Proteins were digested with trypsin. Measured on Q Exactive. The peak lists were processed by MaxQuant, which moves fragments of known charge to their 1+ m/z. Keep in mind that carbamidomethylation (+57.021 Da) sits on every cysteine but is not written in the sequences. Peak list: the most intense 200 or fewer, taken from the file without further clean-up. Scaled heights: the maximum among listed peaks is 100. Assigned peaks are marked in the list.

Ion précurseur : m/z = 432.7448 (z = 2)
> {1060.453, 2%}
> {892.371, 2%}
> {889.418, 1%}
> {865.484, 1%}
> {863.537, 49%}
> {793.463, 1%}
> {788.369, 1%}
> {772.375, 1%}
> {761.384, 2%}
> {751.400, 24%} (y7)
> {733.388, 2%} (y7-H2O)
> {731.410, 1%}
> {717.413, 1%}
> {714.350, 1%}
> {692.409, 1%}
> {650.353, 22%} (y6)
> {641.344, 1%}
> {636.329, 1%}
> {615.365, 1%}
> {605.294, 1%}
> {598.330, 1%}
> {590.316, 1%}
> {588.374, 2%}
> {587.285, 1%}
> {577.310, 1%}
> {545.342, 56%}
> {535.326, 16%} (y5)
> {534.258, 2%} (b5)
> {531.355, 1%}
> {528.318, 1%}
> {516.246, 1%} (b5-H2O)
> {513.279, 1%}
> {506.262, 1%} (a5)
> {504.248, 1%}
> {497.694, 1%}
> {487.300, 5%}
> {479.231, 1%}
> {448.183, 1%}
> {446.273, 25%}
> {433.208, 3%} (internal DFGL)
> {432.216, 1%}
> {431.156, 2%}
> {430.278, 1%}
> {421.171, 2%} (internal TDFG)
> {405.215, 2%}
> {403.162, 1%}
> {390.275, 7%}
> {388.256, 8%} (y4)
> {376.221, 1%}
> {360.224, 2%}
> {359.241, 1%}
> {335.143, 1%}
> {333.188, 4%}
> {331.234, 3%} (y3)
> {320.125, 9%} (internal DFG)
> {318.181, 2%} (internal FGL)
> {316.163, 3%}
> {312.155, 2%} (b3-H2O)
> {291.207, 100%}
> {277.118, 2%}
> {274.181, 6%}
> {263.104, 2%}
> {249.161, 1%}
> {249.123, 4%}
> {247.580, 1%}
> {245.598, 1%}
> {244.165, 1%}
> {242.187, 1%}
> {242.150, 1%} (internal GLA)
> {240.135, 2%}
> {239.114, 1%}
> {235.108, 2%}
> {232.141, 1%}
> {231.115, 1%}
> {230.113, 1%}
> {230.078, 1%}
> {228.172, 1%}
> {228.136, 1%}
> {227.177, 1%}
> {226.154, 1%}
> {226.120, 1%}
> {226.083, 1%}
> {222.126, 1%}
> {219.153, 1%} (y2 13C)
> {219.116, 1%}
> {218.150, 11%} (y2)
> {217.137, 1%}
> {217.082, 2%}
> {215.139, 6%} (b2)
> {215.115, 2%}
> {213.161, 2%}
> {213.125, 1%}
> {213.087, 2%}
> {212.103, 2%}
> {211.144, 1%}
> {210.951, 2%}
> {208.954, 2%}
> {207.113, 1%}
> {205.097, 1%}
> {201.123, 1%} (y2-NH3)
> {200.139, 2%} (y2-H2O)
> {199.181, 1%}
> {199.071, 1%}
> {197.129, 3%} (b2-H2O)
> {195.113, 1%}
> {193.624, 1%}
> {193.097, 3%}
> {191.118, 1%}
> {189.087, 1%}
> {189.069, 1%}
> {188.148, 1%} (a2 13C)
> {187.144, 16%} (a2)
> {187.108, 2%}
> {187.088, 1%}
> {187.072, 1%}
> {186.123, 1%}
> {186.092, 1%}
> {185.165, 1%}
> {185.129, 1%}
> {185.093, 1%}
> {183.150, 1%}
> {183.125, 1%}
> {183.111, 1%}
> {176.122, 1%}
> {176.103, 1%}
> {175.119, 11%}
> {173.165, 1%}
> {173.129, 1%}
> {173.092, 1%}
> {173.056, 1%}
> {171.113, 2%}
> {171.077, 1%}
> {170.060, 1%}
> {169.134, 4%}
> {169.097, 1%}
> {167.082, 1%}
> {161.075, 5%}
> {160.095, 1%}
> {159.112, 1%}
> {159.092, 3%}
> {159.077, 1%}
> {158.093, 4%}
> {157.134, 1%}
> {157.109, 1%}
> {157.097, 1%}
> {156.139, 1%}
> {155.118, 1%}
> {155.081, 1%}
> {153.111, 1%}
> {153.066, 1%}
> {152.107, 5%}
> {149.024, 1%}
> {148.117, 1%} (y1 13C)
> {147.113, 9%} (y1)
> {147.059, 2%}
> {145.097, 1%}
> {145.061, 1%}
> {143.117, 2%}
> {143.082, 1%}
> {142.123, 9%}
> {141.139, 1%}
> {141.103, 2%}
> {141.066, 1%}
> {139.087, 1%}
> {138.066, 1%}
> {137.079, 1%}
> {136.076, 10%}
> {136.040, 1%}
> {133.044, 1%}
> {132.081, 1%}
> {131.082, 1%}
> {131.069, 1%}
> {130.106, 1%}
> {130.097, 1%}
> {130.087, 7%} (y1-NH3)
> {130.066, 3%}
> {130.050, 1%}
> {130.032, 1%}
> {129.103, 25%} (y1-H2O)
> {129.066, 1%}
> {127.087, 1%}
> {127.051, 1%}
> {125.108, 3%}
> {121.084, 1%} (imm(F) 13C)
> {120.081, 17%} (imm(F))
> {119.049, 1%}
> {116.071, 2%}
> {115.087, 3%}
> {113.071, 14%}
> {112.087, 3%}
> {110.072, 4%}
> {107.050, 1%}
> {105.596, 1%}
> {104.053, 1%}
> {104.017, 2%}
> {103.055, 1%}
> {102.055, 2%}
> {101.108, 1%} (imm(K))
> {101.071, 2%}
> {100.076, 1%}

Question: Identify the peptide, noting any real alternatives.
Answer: LTDFGLAK
Match confidence: very high

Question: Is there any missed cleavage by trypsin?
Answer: None.

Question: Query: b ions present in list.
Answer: b2 and b5.

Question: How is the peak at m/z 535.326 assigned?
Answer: Assignment for m/z 535.326: y5, i.e. the last 5 residues (FGLAK), charge 1+.

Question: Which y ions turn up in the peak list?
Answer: y1, y2, y3, y4, y5, y6 and y7.